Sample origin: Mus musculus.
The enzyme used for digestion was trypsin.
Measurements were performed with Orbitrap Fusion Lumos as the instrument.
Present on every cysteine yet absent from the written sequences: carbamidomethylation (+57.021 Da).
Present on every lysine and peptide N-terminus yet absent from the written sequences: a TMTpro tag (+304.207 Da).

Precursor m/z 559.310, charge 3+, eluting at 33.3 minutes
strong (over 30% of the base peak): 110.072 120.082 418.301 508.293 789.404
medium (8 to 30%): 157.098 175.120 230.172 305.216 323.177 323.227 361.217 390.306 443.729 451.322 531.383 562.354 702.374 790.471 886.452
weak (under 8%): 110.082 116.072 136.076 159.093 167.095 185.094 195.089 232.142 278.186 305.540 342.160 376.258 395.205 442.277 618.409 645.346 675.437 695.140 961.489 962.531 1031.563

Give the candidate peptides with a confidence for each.
IISGDPSGHFSVR
Chance of being right: 99%

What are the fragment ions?
175.12  y1 +R
361.22  y3 +SV
508.29  y4 +F
645.35  y5 +H
323.18  y5(2+)
702.37  y6 +G
789.40  y7 +S
395.21  y7(2+)
886.45  y8 +P
443.73  y8(2+)
418.30  b1 +I
531.38  b2 +I
618.41  b3 +S
675.44  b4 +G
790.47  b5 +D
1031.56  b8 +PSG
390.31  a1
195.09  int. GH
110.07  immonium H
120.08  immonium F
305.22  cleaved tag

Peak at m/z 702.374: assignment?
m/z 702.374: y6, the last 6 residues (GHFSVR), charge 1+.

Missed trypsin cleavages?
The peptide contains none.